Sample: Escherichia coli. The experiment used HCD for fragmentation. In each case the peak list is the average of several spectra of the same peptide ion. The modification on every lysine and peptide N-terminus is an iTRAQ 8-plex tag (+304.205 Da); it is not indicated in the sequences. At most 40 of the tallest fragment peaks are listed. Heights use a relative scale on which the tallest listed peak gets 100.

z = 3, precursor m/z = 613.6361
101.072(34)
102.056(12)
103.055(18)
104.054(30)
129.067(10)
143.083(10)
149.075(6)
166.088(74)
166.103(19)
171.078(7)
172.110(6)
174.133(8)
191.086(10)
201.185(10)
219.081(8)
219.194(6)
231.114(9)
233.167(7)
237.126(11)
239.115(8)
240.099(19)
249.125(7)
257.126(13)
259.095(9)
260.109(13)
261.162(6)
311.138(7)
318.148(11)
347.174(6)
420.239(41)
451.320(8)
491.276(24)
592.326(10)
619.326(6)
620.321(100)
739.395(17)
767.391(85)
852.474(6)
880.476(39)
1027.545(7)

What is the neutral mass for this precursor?
1837.886 Da, i.e. (m/z − 1.00728) × 3.

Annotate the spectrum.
[(166.088, "y1"), (237.126, "y2"), (420.239, "b1"), (491.276, "b2"), (620.321, "b3"), (767.391, "b4"), (880.476, "b5"), (1027.545, "b6"), (347.174, "y3-H2O"), (592.326, "a3"), (739.395, "a4"), (852.474, "a5"), (191.086, "SM-CO internal"), (219.081, "SM internal"), (231.114, "FT-H2O internal"), (233.167, "FL-CO internal"), (249.125, "FT internal"), (257.126, "QQ internal"), (260.109, "MQ internal"), (261.162, "FL internal"), (101.072, "imm. Q"), (102.056, "imm. E"), (104.054, "imm. M")]

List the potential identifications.
DAEFLFTSMQQAF, 99%